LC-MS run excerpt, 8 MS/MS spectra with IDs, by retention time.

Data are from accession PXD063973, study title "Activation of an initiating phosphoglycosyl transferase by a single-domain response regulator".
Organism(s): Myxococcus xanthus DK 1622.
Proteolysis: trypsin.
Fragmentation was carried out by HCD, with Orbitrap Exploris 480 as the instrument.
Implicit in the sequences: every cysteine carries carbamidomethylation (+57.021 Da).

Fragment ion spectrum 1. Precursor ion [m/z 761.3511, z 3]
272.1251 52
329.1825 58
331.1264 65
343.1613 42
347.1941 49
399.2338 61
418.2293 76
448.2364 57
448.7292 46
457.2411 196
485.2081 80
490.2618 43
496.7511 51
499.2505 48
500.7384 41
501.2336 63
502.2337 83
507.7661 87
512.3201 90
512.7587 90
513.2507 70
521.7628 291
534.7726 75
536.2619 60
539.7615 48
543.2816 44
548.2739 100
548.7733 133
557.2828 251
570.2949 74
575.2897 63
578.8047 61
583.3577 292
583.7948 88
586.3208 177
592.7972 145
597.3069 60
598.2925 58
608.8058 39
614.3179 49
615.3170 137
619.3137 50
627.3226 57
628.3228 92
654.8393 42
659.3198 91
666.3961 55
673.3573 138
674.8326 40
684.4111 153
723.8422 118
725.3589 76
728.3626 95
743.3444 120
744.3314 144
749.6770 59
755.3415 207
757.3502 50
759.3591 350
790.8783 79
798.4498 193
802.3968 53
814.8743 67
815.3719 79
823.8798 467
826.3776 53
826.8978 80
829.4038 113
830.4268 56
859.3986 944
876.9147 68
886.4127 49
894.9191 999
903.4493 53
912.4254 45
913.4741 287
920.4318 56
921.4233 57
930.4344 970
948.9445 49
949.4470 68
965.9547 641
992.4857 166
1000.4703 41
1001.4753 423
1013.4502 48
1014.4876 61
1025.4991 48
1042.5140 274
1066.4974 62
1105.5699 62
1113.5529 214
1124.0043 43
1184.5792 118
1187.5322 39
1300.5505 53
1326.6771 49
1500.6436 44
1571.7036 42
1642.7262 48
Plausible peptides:
1. QQEGSTAMTDQLYTTHDISR	0.90
PTMs: none | Elemental formula: C93H148N28O37S | Theoretical neutral mass: 2281.0281 Da | Bonds covered: 14 of 19 | Neutral mass: 2281.031 Da | Order taken from the database: D10-Q11, D17-R20
Assigned peaks: 490.2618 y4; 496.7511 y8++; 608.8058 y10-NH3++; 627.3226 y5; 674.8326 y11++; 725.3589 y12++; 728.3626 y6; 755.3415 prec-H2O+++; 790.8783 y13++; 826.3776 y14++; 829.4038 y7; 876.9147 y15++; 920.4318 y16++; 948.9445 y17++; 949.4470 y17++ iso1; 992.4857 y8; 1013.4502 y18++; 1105.5699 y9

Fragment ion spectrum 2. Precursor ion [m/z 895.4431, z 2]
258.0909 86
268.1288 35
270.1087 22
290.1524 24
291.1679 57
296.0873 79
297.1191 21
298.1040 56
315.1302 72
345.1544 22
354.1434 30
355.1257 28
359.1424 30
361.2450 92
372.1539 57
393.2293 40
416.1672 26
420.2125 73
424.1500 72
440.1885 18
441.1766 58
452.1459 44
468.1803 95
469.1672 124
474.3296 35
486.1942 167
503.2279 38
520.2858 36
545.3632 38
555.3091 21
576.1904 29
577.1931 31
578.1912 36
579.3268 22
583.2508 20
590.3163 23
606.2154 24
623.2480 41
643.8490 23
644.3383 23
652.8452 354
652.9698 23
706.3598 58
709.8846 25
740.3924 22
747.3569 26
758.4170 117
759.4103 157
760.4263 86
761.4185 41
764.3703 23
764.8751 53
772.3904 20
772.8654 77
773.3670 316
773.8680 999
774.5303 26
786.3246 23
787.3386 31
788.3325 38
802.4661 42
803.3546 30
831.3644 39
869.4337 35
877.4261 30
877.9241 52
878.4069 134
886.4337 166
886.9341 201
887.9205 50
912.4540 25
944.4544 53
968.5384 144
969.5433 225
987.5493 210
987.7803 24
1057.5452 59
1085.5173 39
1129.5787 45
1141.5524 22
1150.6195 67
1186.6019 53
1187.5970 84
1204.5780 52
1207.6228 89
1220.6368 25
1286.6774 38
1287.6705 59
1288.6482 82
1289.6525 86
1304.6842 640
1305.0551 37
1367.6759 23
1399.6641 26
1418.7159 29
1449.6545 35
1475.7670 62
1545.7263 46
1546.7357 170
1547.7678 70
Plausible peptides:
1. QDAGNPGYGQQEALLTK	0.99
PTMs: none | Elemental formula: C76H120N22O28 | Theoretical neutral mass: 1788.8642 Da | Bonds covered: 10 of 16 | Neutral mass: 1788.872 Da | Order taken from the database: Q1-A3, G9-Q10, Q11-E12, L15-K17
Assigned peaks: 297.1191 b3-H2O; 298.1040 b3-NH3; 315.1302 b3; 354.1434 b4-H2O; 355.1257 b4-NH3; 361.2450 y3; 372.1539 b4; 468.1803 b5-H2O; 469.1672 b5-NH3; 474.3296 y4; 486.1942 b5; 503.2279 int. PGYGQ; 545.3632 y5; 583.2508 b6; 623.2480 b7-NH3; 643.8490 y12-H2O++; 644.3383 y12-NH3++; 652.8452 y12++; 802.4661 y7; 886.4337 prec-H2O++; 886.9341 prec-NH3++; 969.5433 y9-H2O; 987.5493 y9; 1150.6195 y10; 1207.6228 y11; 1286.6774 y12-H2O; 1287.6705 y12-NH3; 1304.6842 y12; 1418.7159 y13; 1475.7670 y14
Likely co-fragmented peptide: NEPCTGCPLPAAVESGK/2 at m/z 893.91, with 291.1679 y3; 420.2125 y4; 590.3163 y6; 968.5384 y10

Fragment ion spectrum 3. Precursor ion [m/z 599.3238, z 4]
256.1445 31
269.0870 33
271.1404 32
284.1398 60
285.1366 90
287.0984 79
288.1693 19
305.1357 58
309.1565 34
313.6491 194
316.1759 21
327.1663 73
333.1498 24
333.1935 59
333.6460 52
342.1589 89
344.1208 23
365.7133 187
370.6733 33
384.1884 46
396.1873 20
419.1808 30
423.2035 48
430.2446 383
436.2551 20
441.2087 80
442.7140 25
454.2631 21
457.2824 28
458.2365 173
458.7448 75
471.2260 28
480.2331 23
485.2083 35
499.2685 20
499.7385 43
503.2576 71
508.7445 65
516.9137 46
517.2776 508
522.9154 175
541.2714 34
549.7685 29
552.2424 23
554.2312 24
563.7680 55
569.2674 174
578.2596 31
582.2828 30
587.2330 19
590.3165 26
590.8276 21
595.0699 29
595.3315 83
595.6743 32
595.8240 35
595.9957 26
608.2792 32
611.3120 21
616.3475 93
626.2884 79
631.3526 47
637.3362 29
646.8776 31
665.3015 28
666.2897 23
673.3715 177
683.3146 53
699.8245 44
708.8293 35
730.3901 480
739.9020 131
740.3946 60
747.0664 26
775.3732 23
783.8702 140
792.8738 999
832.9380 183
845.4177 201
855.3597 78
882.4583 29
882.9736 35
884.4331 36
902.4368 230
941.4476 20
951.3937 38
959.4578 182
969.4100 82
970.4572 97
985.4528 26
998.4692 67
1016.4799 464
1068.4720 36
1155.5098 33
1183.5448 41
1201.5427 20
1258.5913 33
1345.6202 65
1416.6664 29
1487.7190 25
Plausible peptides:
1. RPVEEVRAELLADADVKEQAR	0.90
PTMs: none | Elemental formula: C101H172N32O35 | Theoretical neutral mass: 2393.2663 Da | Bonds covered: 8 of 20 | Neutral mass: 2393.266 Da | Order taken from the database: R1-E5, V6-L10, A12-D13, E18-R21
Assigned peaks: 316.1759 y5++; 365.7133 y6++; 458.7448 y8++; 503.2576 y4; 517.2776 b14+++; 590.3165 b10++; 595.0699 prec-NH3++++; 595.3315 y16+++; 611.3120 b5; 631.3526 y5; 646.8776 b11++; 673.3715 b12-H2O++; 739.9020 b13++; 832.9380 b15++; 882.4583 b16++
Likely co-fragmented peptide: TLPAASGGQGGGNGGVSPWK/3 at m/z 599.97, with 333.1935 y2; 430.2446 y3; 454.2631 b5; 616.3475 y5; 730.3901 y7

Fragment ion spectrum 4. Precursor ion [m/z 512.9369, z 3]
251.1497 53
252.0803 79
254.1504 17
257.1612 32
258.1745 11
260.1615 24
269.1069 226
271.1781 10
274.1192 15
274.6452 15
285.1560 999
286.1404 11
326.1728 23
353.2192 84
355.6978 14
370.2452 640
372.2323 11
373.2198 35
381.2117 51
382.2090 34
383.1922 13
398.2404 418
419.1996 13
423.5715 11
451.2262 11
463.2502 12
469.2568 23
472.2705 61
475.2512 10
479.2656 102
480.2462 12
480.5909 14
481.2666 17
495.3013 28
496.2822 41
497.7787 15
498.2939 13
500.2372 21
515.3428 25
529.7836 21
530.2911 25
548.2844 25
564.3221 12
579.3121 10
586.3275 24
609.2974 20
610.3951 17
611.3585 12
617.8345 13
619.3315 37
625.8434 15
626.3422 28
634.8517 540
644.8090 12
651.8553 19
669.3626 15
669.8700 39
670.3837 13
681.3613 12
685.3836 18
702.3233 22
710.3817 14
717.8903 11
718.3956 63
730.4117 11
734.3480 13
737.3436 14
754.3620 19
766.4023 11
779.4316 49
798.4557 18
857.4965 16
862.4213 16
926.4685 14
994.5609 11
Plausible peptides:
1. MHPLDAELDIARR	0.99
PTMs: none | Elemental formula: C65H109N21O20S | Theoretical neutral mass: 1535.7878 Da | Bonds covered: 7 of 12 | Neutral mass: 1535.789 Da | Order taken from the database: A6-E7, L8-D9, I10-R13
Assigned peaks: 258.1745 y4++; 269.1069 b2; 326.1728 int. PLD; 372.2323 y6++; 423.5715 y11+++; 469.2568 y12+++; 472.2705 y8++; 515.3428 y4; 529.7836 y9++; 586.3275 y10++; 625.8434 y11-H2O++; 626.3422 y11-NH3++; 634.8517 y11++

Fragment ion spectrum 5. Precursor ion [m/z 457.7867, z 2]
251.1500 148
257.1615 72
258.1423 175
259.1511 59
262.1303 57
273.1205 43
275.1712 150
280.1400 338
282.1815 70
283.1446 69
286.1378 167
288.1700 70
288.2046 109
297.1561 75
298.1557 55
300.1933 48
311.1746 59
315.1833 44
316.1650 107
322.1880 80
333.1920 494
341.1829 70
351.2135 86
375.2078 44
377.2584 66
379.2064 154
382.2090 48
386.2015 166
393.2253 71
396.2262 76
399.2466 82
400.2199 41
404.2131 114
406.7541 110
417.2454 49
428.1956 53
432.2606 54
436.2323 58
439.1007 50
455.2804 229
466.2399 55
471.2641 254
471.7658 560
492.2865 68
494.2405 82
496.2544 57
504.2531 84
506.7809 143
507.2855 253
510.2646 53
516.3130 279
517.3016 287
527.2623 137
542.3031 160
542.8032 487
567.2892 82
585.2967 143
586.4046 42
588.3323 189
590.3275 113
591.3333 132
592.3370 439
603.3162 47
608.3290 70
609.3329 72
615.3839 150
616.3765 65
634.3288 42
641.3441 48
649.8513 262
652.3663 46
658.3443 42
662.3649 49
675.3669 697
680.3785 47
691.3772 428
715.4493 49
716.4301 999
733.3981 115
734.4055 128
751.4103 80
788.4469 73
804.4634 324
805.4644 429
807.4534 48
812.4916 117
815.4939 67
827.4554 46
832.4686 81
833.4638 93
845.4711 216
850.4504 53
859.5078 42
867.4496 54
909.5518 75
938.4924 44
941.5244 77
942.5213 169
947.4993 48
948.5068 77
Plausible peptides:
1. VVTVVELR	0.90
PTMs: none | Elemental formula: C41H75N11O12 | Theoretical neutral mass: 913.5597 Da | Bonds covered: 6 of 7 | Neutral mass: 913.559 Da | Order taken from the database: L7-R8
Assigned peaks: 282.1815 b3-H2O; 288.2046 y2; 300.1933 b3; 399.2466 y7-H2O++; 400.2199 y3-NH3; 417.2454 y3; 516.3130 y4; 615.3839 y5; 716.4301 y6; 815.4939 y7
Likely co-fragmented peptide: ALGASQGLSALEQK/3 at m/z 458.25, with 275.1712 y2; 404.2131 y3; 517.3016 y4; 585.2967 b7; 588.3323 y5; 675.3669 y6; 788.4469 y7; 845.4711 y8

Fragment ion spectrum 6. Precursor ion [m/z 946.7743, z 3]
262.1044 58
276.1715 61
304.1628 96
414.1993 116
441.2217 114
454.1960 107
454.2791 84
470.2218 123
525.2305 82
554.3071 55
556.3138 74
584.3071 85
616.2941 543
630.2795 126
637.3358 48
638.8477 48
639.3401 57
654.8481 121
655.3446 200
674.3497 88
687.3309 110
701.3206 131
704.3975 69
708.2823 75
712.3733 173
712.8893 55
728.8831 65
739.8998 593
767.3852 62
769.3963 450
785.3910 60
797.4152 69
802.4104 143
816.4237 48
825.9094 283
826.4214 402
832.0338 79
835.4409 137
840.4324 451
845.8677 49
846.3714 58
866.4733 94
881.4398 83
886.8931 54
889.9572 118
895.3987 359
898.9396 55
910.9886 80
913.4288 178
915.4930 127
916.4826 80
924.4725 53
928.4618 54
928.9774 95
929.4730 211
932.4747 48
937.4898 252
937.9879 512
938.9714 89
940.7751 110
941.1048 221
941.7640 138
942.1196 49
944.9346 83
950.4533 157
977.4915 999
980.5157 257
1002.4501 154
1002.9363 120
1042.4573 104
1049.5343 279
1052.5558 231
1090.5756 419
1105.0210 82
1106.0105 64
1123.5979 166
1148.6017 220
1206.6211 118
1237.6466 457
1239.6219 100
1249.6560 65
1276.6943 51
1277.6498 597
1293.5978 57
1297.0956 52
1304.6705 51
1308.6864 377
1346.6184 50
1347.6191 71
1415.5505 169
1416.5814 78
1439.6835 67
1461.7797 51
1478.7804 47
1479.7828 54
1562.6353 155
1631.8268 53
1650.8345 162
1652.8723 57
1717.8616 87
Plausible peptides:
1. RPSSSDAPEDEDEFKVVDMSGNTVVK	0.90
PTMs: none | Elemental formula: C118H188N32O47S | Theoretical neutral mass: 2837.3025 Da | Bonds covered: 12 of 25 | Neutral mass: 2837.301 Da | Order taken from the database: R1-D6, P8-D10, E11-E13, S20-V24
Assigned peaks: 262.1044 int. SSS; 630.2795 b6; 638.8477 y12++; 701.3206 b7; 704.3975 y7; 708.2823 b13++; 712.3733 y13++; 825.9094 y15-NH3++; 835.4409 y8; 845.8677 b15++; 846.3714 b15++ iso1; 886.8931 b16-NH3++; 895.3987 b16++; 898.9396 y16++; 940.7751 prec-H2O+++; 941.1048 prec-NH3+++; 944.9346 b17++; 950.4533 y9; 1002.4501 b18++; 1042.4573 b10; 1049.5343 y10; 1105.0210 y20++; 1148.6017 y11; 1276.6943 y12; 1297.0956 b24++; 1346.6184 b25++; 1415.5505 b13; 1562.6353 b14; 1650.8345 y15-NH3
Likely co-fragmented peptide: LQGDGLAFIHAGGTLHER/2 at m/z 946.49, with 304.1628 y2; 414.1993 b4; 441.2217 y3; 554.3071 y4; 584.3071 b6; 655.3446 b7; 769.3963 y7; 802.4104 b8; 840.4324 y8; 915.4930 b9; 977.4915 y9; 1052.5558 b10; 1090.5756 y10; 1123.5979 b11; 1237.6466 y11; 1308.6864 y12; 1478.7804 y14; 1717.8616 b17

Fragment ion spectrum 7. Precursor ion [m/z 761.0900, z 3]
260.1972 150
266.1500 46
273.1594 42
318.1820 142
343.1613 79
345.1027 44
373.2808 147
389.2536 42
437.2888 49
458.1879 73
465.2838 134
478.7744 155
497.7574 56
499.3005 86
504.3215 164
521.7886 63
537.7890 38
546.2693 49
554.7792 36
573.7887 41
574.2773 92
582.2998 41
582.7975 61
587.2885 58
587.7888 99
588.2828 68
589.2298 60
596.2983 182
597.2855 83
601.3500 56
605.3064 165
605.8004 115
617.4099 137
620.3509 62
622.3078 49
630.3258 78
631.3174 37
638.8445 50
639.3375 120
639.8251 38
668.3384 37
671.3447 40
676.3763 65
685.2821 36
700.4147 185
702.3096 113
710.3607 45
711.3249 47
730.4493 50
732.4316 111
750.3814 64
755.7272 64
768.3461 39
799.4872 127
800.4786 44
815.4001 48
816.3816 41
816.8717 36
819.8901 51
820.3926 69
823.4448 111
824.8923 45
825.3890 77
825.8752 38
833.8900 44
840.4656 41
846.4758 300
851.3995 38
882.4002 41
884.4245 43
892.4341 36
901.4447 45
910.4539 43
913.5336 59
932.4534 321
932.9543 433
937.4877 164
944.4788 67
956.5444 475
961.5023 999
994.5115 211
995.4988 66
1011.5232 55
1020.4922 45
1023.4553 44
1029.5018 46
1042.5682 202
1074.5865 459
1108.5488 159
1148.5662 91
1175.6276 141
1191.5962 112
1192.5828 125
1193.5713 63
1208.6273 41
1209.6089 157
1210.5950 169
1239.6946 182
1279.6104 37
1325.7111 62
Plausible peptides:
1. RFTPVVVNEPSVPETVEILR	0.90
PTMs: none | Elemental formula: C103H169N27O31 | Theoretical neutral mass: 2280.2478 Da | Bonds covered: 7 of 19 | Neutral mass: 2280.248 Da | Order taken from the database: R1-V5, P10-V12, P13-E14, T15-R20
Assigned peaks: 478.7744 y8++; 521.7886 b9++; 601.3500 b5; 620.3509 y11++; 700.4147 b6; 730.4493 y6; 799.4872 b7; 913.5336 b8; 956.5444 y8; 1042.5682 b9; 1239.6946 y11; 1325.7111 b12
Likely co-fragmented peptide: IITHPNFNGNTLDNDIMLIK/3 at m/z 761.73, with 260.1972 y2; 373.2808 y3; 465.2838 b4; 504.3215 y4; 617.4099 y5; 676.3763 b6; 732.4316 y6; 823.4448 b7; 846.4758 y7; 937.4877 b8; 961.5023 y8; 994.5115 b9; 1074.5865 y9; 1108.5488 b10; 1175.6276 y10; 1209.6089 b11

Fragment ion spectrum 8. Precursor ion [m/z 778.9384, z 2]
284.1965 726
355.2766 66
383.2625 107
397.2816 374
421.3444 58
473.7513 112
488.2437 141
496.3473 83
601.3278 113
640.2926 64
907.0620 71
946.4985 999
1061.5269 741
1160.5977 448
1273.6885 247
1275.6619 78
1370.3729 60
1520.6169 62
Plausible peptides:
1. GLILVDPTFLSPER	0.90
PTMs: none | Elemental formula: C72H117N17O21 | Theoretical neutral mass: 1555.8610 Da | Bonds covered: 6 of 13 | Neutral mass: 1555.862 Da | Order taken from the database: G1-I3, P7-F9, S11-R14
Assigned peaks: 284.1965 b3; 397.2816 b4; 473.7513 y8++; 488.2437 y4; 496.3473 b5; 601.3278 y5; 946.4985 y8; 1061.5269 y9; 1160.5977 y10; 1273.6885 y11